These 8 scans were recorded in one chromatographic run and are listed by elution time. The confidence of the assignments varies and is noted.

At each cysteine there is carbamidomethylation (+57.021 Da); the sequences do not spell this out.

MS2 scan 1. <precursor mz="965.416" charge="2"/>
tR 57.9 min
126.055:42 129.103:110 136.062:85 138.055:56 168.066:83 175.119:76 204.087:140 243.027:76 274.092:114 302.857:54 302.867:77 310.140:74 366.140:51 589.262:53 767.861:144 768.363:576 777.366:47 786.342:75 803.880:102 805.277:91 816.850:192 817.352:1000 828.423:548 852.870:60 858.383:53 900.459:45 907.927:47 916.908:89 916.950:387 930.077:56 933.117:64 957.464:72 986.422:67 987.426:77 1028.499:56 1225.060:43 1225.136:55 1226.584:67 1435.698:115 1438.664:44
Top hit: EPAPPN[+0.9840]GS[+79.9663]AAEPPTEAASR
Confidence in the match: more likely than not
Neutral mass: 1928.817 Da
Peak labels:
175.119,y1
310.140,internal-PPN[+0.9840]
589.262,b6-H2O
767.861,y16-H3PO4++
816.850,y16++
828.423,y8
957.464,y9
1028.499,y10

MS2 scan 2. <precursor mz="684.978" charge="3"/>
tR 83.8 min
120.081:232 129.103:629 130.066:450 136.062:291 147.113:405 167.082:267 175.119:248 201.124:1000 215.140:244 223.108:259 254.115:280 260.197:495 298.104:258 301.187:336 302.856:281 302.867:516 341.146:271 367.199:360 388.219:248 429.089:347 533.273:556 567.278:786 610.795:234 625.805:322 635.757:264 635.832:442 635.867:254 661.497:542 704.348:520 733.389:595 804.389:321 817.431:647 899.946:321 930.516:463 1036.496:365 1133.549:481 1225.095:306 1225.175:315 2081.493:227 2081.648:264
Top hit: SS[+79.9663]PPLSPSSPSESPTFSPGK
Confidence in the match: about even
Alternative assignments: SSPPLS[+79.9663]PSSPSESPTFSPGK (less likely); S[+79.9663]SPPLSPSSPSESPTFSPGK (less likely)
Same sequence; the site is what is uncertain.
Protein match: Protein bassoon (BSN, Q9UPA5); Location: 1476-1495; Protein's organism: Homo sapiens; Neutral mass: 2051.912 Da
Peak labels, assuming the first:
120.081,imm F
129.103,y1-H2O
147.113,y1
254.115,b3-H3PO4
301.187,y3
367.199,y7++
388.219,y4
567.278,y11++
610.795,y12++
733.389,y7
899.946,y18++
1036.496,y10
1133.549,y11

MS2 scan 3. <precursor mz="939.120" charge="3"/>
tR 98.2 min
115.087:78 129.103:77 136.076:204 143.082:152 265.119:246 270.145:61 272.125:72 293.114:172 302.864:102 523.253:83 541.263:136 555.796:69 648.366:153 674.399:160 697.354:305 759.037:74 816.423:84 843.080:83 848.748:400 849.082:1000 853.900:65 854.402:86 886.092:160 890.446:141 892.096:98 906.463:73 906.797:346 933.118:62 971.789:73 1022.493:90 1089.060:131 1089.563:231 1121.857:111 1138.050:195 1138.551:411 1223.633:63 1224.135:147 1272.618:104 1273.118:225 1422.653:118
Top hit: AAEPTAPLSHSASSDPADRLS[+79.9663]PFLAAR
Confidence in the match: about even
Neutral mass: 2814.338 Da
Peak labels:
115.087,a2
143.082,b2
270.145,internal-PTA
272.125,b3
523.253,b6-H2O
541.263,b6
555.796,y9++
648.366,y12-H3PO4++
674.399,y6
697.354,y12++
848.748,y24+++
849.082,y24+++ M+1
906.463,p-H3PO4+++
933.118,p-H2O+++
1022.493,b21-H3PO4++
1089.060,y21-H3PO4++
1089.563,y21-H3PO4++ M+1
1138.050,y21++
1138.551,y21++ M+1
1223.633,y24-H3PO4++
1224.135,y24-H3PO4++ M+1
1272.618,y24++
1273.118,y24++ M+1
1422.653,b15

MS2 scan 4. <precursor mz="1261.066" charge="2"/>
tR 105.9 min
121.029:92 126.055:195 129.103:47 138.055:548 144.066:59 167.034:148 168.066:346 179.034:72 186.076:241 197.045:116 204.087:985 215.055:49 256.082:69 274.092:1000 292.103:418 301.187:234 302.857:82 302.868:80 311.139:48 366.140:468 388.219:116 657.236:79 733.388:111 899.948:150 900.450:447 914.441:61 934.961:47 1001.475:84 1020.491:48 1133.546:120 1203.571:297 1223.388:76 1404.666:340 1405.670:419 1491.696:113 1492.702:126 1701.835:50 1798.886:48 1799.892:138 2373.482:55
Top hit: YFASSS[+79.9663]PPLSPSSPSESPTFSPGK
Confidence in the match: about even
Alternative assignments: YFASS[+79.9663]SPPLSPSSPSESPTFSPGK (less likely); YFAS[+79.9663]SSPPLSPSSPSESPTFSPGK (less likely)
Same sequence; the site is what is uncertain.
Protein match: Protein bassoon (BSN, Q9UPA5); Location: 1472-1495; Protein's organism: Homo sapiens; Neutral mass: 2520.117 Da
Peak labels, assuming the first:
129.103,y1-H2O
301.187,y3
311.139,b2
388.219,y4
733.388,y7
899.948,y18++
1133.546,y11
1203.571,b12-H3PO4
1404.666,y14
1405.670,y14 M+1
1491.696,y15
1492.702,y15 M+1
1701.835,y17
1798.886,y18

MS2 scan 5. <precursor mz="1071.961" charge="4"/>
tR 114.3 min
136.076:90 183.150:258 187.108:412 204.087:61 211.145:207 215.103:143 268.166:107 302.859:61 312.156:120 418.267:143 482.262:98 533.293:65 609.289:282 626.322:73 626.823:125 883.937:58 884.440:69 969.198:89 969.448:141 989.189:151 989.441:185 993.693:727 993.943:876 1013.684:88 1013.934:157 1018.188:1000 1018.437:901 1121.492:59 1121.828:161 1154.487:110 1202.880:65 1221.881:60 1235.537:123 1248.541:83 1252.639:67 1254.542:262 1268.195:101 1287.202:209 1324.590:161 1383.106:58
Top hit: DVPLGPEDPKEEDGS[+79.9663]FDYSDEDNKPLQGSQTS[+79.9663]LDGTIK selected as M+2
Confidence in the match: less likely
Alternative assignments: DVPLGPEDPKEEDGSFDYS[+79.9663]DEDNKPLQGSQTS[+79.9663]LDGTIK selected as M+2 (less likely); DVPLGPEDPKEEDGSFDYSDEDNKPLQGS[+79.9663]QTS[+79.9663]LDGTIK selected as M+2 (less likely); DVPLGPEDPKEEDGS[+79.9663]FDYSDEDNKPLQGSQT[+79.9663]SLDGTIK selected as M+2 (less likely)
Same sequence; the site is what is uncertain.
Neutral mass: 4283.815 Da (M+2 peak)
Peak labels, assuming the first:
136.076,imm Y
187.108,a2
215.103,b2
312.156,b3
418.267,y4
482.262,b5
533.293,y5
883.937,y16++
884.440,y16++ M+1

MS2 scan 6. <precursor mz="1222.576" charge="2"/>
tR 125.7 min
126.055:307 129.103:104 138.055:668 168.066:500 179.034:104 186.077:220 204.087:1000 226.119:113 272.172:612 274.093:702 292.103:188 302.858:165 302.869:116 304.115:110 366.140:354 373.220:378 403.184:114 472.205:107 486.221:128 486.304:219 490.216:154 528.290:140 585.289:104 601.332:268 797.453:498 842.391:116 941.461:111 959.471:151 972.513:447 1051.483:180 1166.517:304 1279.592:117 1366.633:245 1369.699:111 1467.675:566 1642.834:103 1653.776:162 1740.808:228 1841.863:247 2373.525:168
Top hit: SSEVSLTSSVTSLDSS[+79.9663]PVDLTPR
Confidence in the match: more likely than not
Alternative assignments: SSEVSLTSSVTSLDS[+79.9663]SPVDLTPR (less likely)
Same sequence; the site is what is uncertain.
Protein match: 5'-AMP-activated protein kinase catalytic subunit alpha-1 (PRKAA1, Q13131); Location: 516-538; Protein's organism: Homo sapiens; Neutral mass: 2443.137 Da
Peak labels, assuming the first:
272.172,y2
304.115,b3
373.220,y3
403.184,b4
472.205,b5-H2O
486.304,y4
490.216,b5
585.289,b6-H2O
601.332,y5
797.453,y7
959.471,b10-H2O
1051.483,y9
1166.517,y10
1279.592,y11
1366.633,y12
1369.699,y13-H3PO4
1467.675,y13
1642.834,y16-H3PO4
1653.776,y15
1740.808,y16
1841.863,y17

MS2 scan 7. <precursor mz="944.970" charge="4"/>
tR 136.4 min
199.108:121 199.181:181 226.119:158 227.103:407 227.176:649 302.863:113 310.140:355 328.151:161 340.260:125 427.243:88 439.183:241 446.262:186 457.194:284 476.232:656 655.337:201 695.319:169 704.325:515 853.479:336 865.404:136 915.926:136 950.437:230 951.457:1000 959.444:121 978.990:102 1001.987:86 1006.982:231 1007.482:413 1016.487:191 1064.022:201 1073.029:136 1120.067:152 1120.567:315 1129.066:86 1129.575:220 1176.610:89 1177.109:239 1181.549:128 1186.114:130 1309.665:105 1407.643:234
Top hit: ILLPQFGGYWIEGTNHEITSIPETEPLQS[+79.9663]PTTK
Confidence in the match: about even
Neutral mass: 3775.851 Da
Peak labels:
199.108,internal-PT
199.181,a2
226.119,internal-PQ
227.103,internal-PE
227.176,b2
310.140,internal-PET-H2O
328.151,internal-PET
340.260,b3
427.243,y8-H3PO4++
446.262,y4
457.194,internal-PETE
476.232,y8++
655.337,y12-H3PO4++
695.319,y12-H2O++
704.325,y12++
853.479,y8-H3PO4
951.457,y8
1120.067,b20-H2O++
1120.567,b20-NH3++
1129.066,b20++
1129.575,b20++ M+1
1176.610,b21-H2O++
1177.109,b21-NH3++
1181.549,y10
1309.665,y12-H3PO4
1407.643,y12

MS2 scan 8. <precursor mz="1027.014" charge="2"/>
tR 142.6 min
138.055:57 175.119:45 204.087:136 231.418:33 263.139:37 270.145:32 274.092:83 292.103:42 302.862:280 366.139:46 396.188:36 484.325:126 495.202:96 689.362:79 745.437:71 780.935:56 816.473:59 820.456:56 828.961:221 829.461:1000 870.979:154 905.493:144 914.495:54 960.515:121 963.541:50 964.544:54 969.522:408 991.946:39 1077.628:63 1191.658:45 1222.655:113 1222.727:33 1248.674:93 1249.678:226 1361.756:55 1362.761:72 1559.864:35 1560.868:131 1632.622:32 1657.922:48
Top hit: GAST[+79.9663]PPTLGDLFAGGFPVLR
Confidence in the match: more likely than not
Alternative assignments: GAS[+79.9663]TPPTLGDLFAGGFPVLR (less likely)
Same sequence; the site is what is uncertain.
Protein match: WAS/WASL-interacting protein family member 3 (WIPF3, A6NGB9); Location: 91-110; Protein's organism: Homo sapiens; Neutral mass: 2052.013 Da
Peak labels, assuming the first:
175.119,y1
396.188,b5-H3PO4
484.325,y4
745.437,y7
816.473,y8
828.961,y16++
963.541,y9
964.544,y9 M+1
1191.658,y11
1248.674,y12
1361.756,y13
1362.761,y13 M+1
1559.864,y15

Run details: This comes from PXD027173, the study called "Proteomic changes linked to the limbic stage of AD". The sample was prepared from Homo sapiens. Sample conditions: material: brain tissue, entorhinal cortex; clinical group: Alzheimer's disease (Braak stage III-IV); extract: Fe(III)-IMAC phosphopeptide enrichment. The protein sample was treated with trypsin for digestion. The spectra come from Q Exactive HF, and fragmentation was by HCD.